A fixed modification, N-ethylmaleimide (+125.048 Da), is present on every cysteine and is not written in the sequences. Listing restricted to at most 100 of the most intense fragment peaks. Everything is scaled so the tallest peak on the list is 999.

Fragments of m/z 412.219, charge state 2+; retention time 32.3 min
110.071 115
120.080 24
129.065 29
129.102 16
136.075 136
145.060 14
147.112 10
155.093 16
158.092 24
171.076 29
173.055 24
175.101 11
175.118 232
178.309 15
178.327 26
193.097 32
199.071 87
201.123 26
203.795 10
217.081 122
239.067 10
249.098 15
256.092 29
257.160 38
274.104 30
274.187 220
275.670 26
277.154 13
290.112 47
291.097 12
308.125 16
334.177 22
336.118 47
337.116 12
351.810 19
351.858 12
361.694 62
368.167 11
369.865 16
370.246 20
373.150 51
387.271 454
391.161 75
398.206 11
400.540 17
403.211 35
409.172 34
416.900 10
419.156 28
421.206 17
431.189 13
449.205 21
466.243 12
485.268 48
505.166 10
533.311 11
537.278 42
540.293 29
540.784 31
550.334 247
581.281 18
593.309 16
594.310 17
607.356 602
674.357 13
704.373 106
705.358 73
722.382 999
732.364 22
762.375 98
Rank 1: TDGYLVR, 99%
Intensity explained: 77% | Cleavages seen: 6 of 6 | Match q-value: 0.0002 | From protein: Small ribosomal subunit protein eS1 (RPS1, A0A511K9V3) | Position in protein: 1113-1119 | Neutral mass: 822.423 Da | Specificity: one end was not made by the enzyme
Peaks accounted for: {"722.382": "y6", "607.356": "y5", "387.271": "y3", "550.334": "y4", "175.118": "y1", "274.187": "y2", "136.075": "immonium Y", "217.081": "b2", "704.373": "y6-H2O", "199.071": "b2-H2O", "705.358": "y6-NH3", "361.694": "y6^2", "336.118": "int DGY", "257.160": "y2-NH3", "403.211": "prec-H2O^2", "274.104": "b3", "256.092": "b3-H2O", "419.156": "b4-H2O", "275.670": "y4^2", "158.092": "y1-NH3", "173.055": "int DG", "334.177": "int GYL", "449.205": "int DGYL", "370.246": "y3-NH3", "145.060": "int DG-CO", "277.154": "int YL", "533.311": "y4-NH3"}

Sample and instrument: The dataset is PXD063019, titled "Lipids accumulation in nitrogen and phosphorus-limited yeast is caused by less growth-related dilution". Organisms in this study: Yarrowia lipolytica and Rhodotorula toruloides. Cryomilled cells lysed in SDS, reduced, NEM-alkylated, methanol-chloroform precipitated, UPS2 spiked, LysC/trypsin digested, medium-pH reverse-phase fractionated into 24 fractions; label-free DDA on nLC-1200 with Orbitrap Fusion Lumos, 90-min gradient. Sample details: strain: IFO0880; material: cells; method: label-free data-dependent acquisition, Orbitrap Fusion Lumos. Proteins were cut into peptides with trypsin. Fragmented by HCD.